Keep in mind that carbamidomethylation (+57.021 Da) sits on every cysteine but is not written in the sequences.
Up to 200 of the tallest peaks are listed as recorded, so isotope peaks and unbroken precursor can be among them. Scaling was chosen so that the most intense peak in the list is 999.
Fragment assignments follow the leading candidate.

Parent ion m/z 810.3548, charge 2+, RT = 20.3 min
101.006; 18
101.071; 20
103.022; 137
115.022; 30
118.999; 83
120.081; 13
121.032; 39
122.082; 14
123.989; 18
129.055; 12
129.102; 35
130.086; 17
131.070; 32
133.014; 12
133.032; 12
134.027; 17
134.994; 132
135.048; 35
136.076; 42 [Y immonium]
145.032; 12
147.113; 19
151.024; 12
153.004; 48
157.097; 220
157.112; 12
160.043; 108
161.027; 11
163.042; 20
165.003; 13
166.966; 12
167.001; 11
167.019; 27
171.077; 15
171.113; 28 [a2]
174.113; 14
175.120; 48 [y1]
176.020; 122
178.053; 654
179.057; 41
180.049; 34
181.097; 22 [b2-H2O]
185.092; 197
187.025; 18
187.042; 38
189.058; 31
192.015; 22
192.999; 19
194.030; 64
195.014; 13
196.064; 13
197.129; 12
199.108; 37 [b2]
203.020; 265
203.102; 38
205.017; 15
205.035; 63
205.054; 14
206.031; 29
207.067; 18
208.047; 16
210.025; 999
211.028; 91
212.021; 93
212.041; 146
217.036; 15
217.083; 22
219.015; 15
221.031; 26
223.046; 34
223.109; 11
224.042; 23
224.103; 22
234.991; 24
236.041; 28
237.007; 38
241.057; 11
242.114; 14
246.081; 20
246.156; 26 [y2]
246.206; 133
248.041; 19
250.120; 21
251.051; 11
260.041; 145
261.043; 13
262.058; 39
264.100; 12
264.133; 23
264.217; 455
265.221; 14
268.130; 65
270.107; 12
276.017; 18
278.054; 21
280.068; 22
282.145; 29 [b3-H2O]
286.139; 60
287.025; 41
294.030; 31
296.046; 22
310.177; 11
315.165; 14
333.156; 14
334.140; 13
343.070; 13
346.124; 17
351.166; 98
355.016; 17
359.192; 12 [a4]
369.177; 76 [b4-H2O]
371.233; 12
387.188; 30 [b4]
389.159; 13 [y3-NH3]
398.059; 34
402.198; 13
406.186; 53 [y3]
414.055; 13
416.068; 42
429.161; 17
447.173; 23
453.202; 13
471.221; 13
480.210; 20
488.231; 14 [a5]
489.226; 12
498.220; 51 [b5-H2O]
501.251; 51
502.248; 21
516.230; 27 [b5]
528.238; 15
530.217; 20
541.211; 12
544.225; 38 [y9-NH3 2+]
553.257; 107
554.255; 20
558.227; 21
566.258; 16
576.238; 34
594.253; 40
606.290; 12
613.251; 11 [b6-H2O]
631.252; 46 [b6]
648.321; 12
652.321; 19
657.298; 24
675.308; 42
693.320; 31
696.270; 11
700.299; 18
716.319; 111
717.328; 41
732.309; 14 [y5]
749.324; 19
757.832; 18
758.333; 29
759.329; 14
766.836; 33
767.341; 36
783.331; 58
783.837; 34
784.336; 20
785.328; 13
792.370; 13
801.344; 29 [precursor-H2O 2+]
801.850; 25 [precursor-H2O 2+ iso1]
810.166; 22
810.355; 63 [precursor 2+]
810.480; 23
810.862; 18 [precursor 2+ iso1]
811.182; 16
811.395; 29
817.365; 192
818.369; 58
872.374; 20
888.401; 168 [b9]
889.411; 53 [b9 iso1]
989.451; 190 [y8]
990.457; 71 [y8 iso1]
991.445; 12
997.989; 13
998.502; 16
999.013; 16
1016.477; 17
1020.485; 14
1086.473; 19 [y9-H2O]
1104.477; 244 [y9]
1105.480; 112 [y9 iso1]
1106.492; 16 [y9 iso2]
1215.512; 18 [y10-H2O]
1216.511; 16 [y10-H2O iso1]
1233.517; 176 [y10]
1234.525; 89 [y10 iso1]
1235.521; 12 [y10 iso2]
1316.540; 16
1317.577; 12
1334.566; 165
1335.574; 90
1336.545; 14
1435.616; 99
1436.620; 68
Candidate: TPTSEDSAVYYCAR
Certainty: more likely than not, 65%
Not ruled out: TPSTEDSAVYYCAR - less likely, 35%
Observed mass: 1618.695 Da

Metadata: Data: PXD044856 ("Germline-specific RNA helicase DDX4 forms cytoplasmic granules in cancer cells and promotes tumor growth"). Taxon: Homo sapiens. Immunoprecipitation with anti-DDX4 or control IgG; peptides separated on a 15 cm C18 nano-column with a 40 min gradient on Easy-nLC1200 coupled to Q Exactive HF, data-dependent top-10 HCD. Recorded for this sample: treatment: control IgG immunoprecipitation; extract: immunoprecipitate. The enzyme used for digestion was trypsin. These are HCD spectra.